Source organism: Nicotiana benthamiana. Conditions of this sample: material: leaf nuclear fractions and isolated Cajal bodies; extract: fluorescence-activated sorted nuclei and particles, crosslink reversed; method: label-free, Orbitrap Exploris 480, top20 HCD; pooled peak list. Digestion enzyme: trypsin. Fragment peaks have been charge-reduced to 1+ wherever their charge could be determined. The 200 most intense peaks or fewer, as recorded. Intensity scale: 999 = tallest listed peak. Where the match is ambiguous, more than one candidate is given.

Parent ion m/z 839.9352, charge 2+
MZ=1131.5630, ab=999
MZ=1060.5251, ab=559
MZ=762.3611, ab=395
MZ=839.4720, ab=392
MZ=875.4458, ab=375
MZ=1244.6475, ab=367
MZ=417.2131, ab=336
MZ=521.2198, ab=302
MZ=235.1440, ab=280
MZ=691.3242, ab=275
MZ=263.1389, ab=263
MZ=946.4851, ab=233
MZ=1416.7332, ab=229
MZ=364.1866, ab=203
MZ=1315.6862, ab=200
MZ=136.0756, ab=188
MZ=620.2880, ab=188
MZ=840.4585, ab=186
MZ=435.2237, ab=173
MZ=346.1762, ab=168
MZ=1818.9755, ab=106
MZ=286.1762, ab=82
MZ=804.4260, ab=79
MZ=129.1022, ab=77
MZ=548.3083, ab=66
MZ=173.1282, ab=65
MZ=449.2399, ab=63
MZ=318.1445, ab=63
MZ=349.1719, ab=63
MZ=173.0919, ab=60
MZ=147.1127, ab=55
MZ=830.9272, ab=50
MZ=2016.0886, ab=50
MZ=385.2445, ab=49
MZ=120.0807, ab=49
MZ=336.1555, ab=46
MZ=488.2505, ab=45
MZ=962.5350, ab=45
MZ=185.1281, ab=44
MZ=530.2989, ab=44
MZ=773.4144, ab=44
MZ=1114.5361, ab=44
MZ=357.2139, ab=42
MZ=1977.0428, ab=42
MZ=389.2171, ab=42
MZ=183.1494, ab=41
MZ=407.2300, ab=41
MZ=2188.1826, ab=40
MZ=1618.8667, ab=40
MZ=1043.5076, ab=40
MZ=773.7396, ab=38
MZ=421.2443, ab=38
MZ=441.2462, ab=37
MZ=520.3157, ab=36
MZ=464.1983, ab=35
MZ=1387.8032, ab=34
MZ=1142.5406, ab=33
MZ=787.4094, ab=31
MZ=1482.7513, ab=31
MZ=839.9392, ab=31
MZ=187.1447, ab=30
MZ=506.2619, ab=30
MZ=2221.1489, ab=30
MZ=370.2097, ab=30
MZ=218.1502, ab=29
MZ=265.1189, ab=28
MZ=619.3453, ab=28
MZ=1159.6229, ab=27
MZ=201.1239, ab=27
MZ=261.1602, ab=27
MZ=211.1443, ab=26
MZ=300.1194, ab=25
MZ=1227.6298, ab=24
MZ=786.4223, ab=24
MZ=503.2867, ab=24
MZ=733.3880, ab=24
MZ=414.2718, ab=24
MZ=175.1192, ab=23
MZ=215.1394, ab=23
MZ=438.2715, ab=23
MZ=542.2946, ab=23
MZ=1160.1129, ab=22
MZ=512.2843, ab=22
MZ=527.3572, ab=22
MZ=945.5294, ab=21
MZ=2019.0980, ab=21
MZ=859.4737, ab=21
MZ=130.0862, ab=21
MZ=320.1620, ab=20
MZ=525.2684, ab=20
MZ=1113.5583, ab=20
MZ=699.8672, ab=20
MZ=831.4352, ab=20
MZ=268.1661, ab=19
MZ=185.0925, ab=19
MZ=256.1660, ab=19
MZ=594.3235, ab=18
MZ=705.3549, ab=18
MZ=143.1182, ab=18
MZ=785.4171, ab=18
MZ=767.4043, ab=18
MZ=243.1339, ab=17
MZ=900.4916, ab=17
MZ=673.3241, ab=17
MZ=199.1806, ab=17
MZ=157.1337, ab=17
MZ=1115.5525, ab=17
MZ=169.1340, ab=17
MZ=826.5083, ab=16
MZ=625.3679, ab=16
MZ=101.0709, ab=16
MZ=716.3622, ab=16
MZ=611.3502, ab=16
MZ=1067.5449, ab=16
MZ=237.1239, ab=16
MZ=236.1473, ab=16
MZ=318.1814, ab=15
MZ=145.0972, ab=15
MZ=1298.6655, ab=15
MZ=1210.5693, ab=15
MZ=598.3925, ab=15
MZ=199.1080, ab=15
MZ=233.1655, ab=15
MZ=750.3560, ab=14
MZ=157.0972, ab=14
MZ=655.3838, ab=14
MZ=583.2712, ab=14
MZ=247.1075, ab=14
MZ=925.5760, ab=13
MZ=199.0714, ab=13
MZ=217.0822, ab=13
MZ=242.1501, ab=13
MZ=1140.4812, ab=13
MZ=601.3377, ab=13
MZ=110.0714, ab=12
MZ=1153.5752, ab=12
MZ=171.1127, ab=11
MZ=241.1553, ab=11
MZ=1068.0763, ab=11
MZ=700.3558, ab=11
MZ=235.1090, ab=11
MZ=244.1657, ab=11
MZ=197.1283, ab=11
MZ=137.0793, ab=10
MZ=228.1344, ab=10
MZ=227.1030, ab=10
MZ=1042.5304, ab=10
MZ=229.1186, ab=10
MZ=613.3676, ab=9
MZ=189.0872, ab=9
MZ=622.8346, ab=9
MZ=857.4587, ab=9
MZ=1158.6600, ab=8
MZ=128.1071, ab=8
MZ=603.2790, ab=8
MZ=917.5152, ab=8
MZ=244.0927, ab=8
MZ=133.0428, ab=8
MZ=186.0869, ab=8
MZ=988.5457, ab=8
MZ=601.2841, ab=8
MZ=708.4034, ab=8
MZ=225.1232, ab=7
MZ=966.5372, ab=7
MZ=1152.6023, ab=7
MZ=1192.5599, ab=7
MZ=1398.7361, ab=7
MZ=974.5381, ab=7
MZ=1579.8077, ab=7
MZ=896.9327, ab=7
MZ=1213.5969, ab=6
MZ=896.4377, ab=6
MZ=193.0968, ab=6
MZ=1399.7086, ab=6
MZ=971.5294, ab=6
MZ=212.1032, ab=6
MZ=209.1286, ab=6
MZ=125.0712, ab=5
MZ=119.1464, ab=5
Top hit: VYTAIANALAAVGDSDK - 0.99
Molecular formula: C73H119N19O26 | Error: -0.9 ppm | Bond coverage: 15 of 16 | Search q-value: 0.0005 | Protein match: KH domain-containing protein At4g18375 (LOC107814867, A0A1S4C453) | Order taken from the database: S15-D16
Annotated peaks: y1 147.1127, y3 349.1719, y4 464.1983, y5 521.2198, y6 620.2880, y7 691.3242, y8 762.3611, y9 875.4458, y10 946.4851, y11 1060.5251, y12 1131.5630, y13 1244.6475, y14 1315.6862, y15 1416.7332, y16 1579.8077, b2 263.1389, b3 364.1866, b4 435.2237, b5 548.3083, b6 619.3453, b7 733.3880, b8 804.4260, b9 917.5152, b10 988.5457, b12 1158.6600, y1-H2O 129.1022, y1-NH3 130.0862, y11-NH3 1043.5076, y12-H2O 1113.5583, y12-NH3 1114.5361, y13-NH3 1227.6298, y14-NH3 1298.6655, y15-H2O^2 699.8672, y15-NH3^2 700.3558, b3-H2O 346.1762, b4-H2O 417.2131, b5-H2O 530.2989, b6-H2O 601.3377, b7-NH3 716.3622, b15-H2O 1399.7086, a2 235.1440, a4 407.2300, a5 520.3157, prec-H2O^2 830.9272, prec^2 839.9392, int. AV-CO 143.1182, int. TA-CO 145.0972, int. VG 157.0972, int. AI-CO 157.1337, int. AV 171.1127, int. TA 173.0919, int. AI 185.1281, int. AN 186.0869, int. AVG 228.1344, int. YT-CO 237.1239, int. AAV 242.1501, int. YT-H2O 247.1075, int. AIA 256.1660, int. YT 265.1189, int. TAI-H2O 268.1661, int. TAI 286.1762, int. YTA-H2O 318.1445, int. YTA 336.1555, int. TAIA 357.2139, int. AIAN 370.2097, int. YTAI 449.2399, imm(Y) 136.0756, imm(Y) isotope 137.0793, a2 isotope 236.1473, prec-H2O^2 isotope 831.4352